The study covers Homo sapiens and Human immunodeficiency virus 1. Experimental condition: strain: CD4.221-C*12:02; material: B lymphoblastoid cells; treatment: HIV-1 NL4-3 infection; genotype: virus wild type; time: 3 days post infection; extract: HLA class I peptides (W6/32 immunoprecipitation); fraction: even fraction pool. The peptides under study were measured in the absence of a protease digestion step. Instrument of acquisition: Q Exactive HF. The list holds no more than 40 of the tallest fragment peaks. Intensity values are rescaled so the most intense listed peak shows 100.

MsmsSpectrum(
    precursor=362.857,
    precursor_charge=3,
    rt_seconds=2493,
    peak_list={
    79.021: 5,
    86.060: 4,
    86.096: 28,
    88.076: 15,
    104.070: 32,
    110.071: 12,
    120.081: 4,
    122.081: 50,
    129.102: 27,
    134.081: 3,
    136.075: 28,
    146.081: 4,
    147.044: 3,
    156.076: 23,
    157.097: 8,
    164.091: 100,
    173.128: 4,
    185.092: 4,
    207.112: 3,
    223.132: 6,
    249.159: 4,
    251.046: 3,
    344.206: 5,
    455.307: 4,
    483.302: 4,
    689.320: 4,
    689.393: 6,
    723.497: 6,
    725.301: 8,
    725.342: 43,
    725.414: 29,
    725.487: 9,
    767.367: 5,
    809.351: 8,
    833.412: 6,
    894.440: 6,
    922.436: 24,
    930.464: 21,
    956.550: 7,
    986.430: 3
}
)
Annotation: 156.076 y(1); 207.112 y(3)++; 833.412 y(7); 930.464 y(8); 157.097 b(2); 129.102 a(2); 110.071 immonium H; 120.081 immonium F
Proposed peptides: {"GVPSFSVKEH": 0.90}
Modified residues: none | Intensity explained: 18% | Bonds covered: 4 of 9 | Protein match: E3 ubiquitin-protein ligase Mdm2 (MDM2, Q00987) | Protein positions: 87-96 | Observed mass: 1085.549 Da